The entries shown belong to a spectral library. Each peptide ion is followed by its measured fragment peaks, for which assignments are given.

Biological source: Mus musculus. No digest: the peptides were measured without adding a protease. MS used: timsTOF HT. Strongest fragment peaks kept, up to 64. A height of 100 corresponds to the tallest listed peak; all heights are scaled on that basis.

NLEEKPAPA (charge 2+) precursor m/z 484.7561
1) 196.06, 4
2) 200.14, 6
3) 200.16, 6
4) 201.13, 4
5) 211.10, 5
6) 240.13, 9 y3-H2O
7) 241.08, 4
8) 258.15, 8 y3
9) 279.18, 6
10) 297.19, 16
11) 298.14, 5
12) 317.17, 5
13) 323.12, 9
14) 334.68, 3
15) 339.67, 3
16) 341.16, 5
17) 348.56, 4
18) 350.12, 5
19) 353.67, 3
20) 355.20, 36 y4
21) 357.17, 16 b3
22) 358.17, 3
23) 369.17, 8
24) 374.68, 4
25) 387.19, 5 internal EEK
26) 388.20, 3
27) 393.72, 3
28) 410.21, 3
29) 423.20, 4
30) 426.23, 9 internal EKPA
31) 426.25, 10
32) 428.24, 5
33) 432.72, 4
34) 432.73, 5
35) 454.67, 4
36) 465.24, 3
37) 466.22, 3
38) 467.73, 8
39) 509.28, 4
40) 514.26, 3
41) 521.24, 7
42) 527.24, 3
43) 537.26, 6
44) 537.27, 22
45) 555.28, 26
46) 556.28, 11
47) 565.28, 4
48) 594.33, 10 y6-H2O
49) 612.34, 30 y6
50) 652.33, 4
51) 668.36, 11
52) 678.34, 5
53) 694.35, 4 b6-NH3
54) 723.37, 31 y7-H2O
55) 723.40, 4
56) 730.33, 4
57) 741.38, 100 y7
58) 748.38, 3
59) 754.41, 3 a7
60) 765.38, 5 b7-NH3
61) 782.40, 11 b7
62) 823.48, 3
63) 856.46, 6
64) 864.45, 20
Reliability: 98%

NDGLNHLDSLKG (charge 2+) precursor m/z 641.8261
1) 204.14, 17 y2
2) 217.08, 23
3) 230.07, 27 b2
4) 282.18, 25
5) 287.10, 22 b3
6) 303.09, 27
7) 365.19, 20 internal LNH
8) 372.10, 18
9) 396.02, 25
10) 400.19, 35 b4
11) 401.24, 21
12) 404.25, 25 y4
13) 404.26, 24
14) 406.25, 21
15) 410.17, 22
16) 419.17, 21
17) 433.23, 20 y8-H2O 2+
18) 433.72, 20 y8-NH3 2+
19) 449.23, 27
20) 478.28, 29
21) 490.78, 25
22) 496.21, 18 b5-H2O
23) 498.78, 20 y9 2+
24) 519.28, 32 y5
25) 527.28, 25
26) 527.29, 41 y10 2+
27) 561.29, 20
28) 563.76, 18
29) 567.30, 22
30) 572.21, 25
31) 575.28, 35
32) 582.80, 23
33) 585.30, 21
34) 585.31, 24
35) 589.79, 40
36) 604.30, 44 b11 2+
37) 623.28, 19
38) 623.29, 32
39) 625.30, 23
40) 632.82, 74 prec-H2O 2+
41) 633.29, 21
42) 633.31, 100 prec-NH3 2+
43) 634.15, 18
44) 650.33, 35
45) 720.33, 19
46) 759.49, 25
47) 764.37, 23 b7
48) 769.42, 22 y7
49) 794.49, 22
50) 850.41, 25
51) 879.41, 32 b8
52) 895.28, 27
53) 948.42, 28 b9-H2O
54) 949.41, 39 b9-NH3
55) 966.43, 29 b9
56) 967.42, 21
57) 981.44, 19
58) 1051.52, 19 a10
59) 1061.50, 43 b10-H2O
60) 1074.00, 25
61) 1079.50, 35 b10
62) 1079.52, 28
63) 1096.55, 18
64) 1461.62, 41
Reliability: 99%

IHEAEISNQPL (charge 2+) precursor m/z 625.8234
1) 209.08, 6
2) 223.15, 9 a2
3) 229.15, 69 y2
4) 251.15, 16 b2
5) 313.11, 8
6) 339.20, 21 y3-H2O
7) 340.18, 13 y3-NH3
8) 347.18, 9 b6 2+
9) 357.14, 6
10) 379.20, 7
11) 380.19, 29 b3
12) 391.18, 6
13) 393.14, 7
14) 410.18, 7
15) 435.22, 7
16) 437.21, 5
17) 439.72, 5
18) 447.23, 6
19) 448.22, 6
20) 450.23, 6
21) 451.23, 13 b4
22) 457.24, 6
23) 461.26, 7
24) 467.72, 6
25) 468.25, 5
26) 485.71, 8
27) 493.28, 12
28) 502.21, 6
29) 503.24, 7 b9-NH3 2+
30) 506.22, 6
31) 511.75, 20 b9 2+
32) 530.25, 6
33) 537.76, 6
34) 540.29, 5
35) 552.28, 8 a5
36) 555.24, 5
37) 562.26, 6 b5-H2O
38) 573.79, 8
39) 576.49, 8
40) 580.27, 100 b5
41) 580.29, 9
42) 580.80, 8
43) 582.97, 5
44) 601.78, 7
45) 609.30, 8
46) 644.28, 6
47) 665.37, 11 a6
48) 669.09, 6
49) 675.36, 11
50) 693.36, 68 b6
51) 762.38, 22 b7-H2O
52) 763.38, 14
53) 780.39, 16 b7
54) 894.43, 21 b8
55) 909.41, 11
56) 911.46, 20
57) 911.48, 6
58) 935.46, 10
59) 940.35, 6
60) 940.47, 6
61) 1004.47, 8 b9-H2O
62) 1005.45, 9
63) 1005.46, 12 b9-NH3
64) 1022.49, 100 b9
Reliability: 99%

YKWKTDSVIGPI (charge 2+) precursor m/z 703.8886
1) 199.15, 9
2) 229.15, 39 y2
3) 286.17, 100 y3
4) 292.16, 46 b2
5) 354.12, 9
6) 366.22, 13
7) 399.26, 23 y4
8) 412.73, 11
9) 446.23, 9 b7-H2O 2+
10) 455.22, 9 b7 2+
11) 462.79, 13
12) 490.76, 9
13) 490.77, 17
14) 493.75, 10
15) 498.33, 9 y5
16) 504.80, 9
17) 547.31, 14
18) 549.61, 9
19) 556.50, 10
20) 578.32, 13
21) 589.33, 9
22) 590.36, 12
23) 603.36, 9
24) 607.35, 10
25) 619.69, 10
26) 620.38, 9
27) 623.36, 9
28) 624.87, 10
29) 638.34, 12 b11 2+
30) 638.85, 14 b11 2+ M+1
31) 644.36, 13
32) 661.85, 10
33) 665.85, 13
34) 666.56, 10
35) 681.40, 10
36) 690.35, 11 b5-NH3
37) 694.89, 14 prec-H2O 2+
38) 695.43, 15
39) 695.88, 10
40) 695.91, 11
41) 695.94, 14
42) 701.39, 14
43) 711.37, 9
44) 729.09, 9
45) 758.38, 9
46) 774.39, 10
47) 778.64, 9
48) 784.92, 9
49) 786.27, 9
50) 795.06, 12
51) 830.44, 13
52) 835.48, 9
53) 889.83, 11
54) 904.60, 11
55) 919.46, 10
56) 927.18, 10
57) 929.53, 12 y9
58) 929.78, 10
59) 1003.22, 10
60) 1008.52, 20 b8
61) 1019.71, 11
62) 1115.61, 16 y10
63) 1121.60, 53 b9
64) 1123.60, 25
Reliability: 99%